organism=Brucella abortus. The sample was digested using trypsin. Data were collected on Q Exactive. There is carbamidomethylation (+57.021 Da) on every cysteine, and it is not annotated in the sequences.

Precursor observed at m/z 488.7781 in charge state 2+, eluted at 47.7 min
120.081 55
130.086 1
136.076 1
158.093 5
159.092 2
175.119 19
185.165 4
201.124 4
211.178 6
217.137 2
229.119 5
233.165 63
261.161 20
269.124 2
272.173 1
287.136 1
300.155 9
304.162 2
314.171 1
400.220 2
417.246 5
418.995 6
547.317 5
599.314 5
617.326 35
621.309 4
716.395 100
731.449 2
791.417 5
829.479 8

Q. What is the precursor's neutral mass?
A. 975.542 Da = 2 × (m/z − 1.00728).

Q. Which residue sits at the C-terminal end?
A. R (arginine).

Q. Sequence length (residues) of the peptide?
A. It contains 8 residues.

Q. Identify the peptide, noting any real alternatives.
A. FIVEAIER
Confidence: 0.99

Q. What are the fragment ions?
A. 175.119: y1+, 304.162: y2+, 417.246: y3+, 617.326: y5+, 716.395: y6+, 829.479: y7+, 261.161: b2+, 158.093: y1-NH3+, 287.136: y2-NH3+, 400.220: y3-NH3+, 599.314: y5-H2O+, 233.165: a2+, 201.124: int(VE-CO), 229.119: int(VE), 300.155: int(VEA), 314.171: int(EAI), 120.081: immonium F

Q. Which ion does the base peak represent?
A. The ion observed at m/z 716.395 is y6+. It represents the last 6 residues (VEAIER), charge 1+.

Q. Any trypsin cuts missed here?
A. None were missed.